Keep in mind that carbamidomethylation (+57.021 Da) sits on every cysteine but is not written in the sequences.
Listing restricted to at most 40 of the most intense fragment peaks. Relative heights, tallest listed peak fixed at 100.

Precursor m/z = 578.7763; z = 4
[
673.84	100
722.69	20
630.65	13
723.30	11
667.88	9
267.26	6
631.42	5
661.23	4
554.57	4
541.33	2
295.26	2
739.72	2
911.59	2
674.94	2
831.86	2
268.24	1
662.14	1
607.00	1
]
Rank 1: FFEARPEDVNPPKEDYGSSK
Est. probability: 0.90
Modifications: none
Calculated mass: 2311.0757 Da
Error: +0.2 ppm
Intensity explained: 25%
Cleavages seen: 4 of 19
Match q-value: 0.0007
Source protein: SH3 and PX domain-containing protein 2A (SH3PXD2A, Q5TCZ1)
Protein positions: 120-139
Neutral mass: 2311.076 Da
Order not fixed by the main ion series: A4-D8, V9-D15, Y16-K20
Matched peaks: a2 (267.26), b2 (295.26), y5 (541.33), y17^3+ (630.65), y12^2+ (661.23), y19^3+ or b19^3+ (722.69)

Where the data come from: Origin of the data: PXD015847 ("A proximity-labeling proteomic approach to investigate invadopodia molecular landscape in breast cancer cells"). The sample was taken from Homo sapiens. Conditions of this sample: strain: MDA-MB-231; material: cells; extract: avidin pulldown of biotinylated proteins. The peptides result from digestion with trypsin. Mass spectrometer used: LTQ Orbitrap Velos. Fragment tolerance: 0.5 m/z.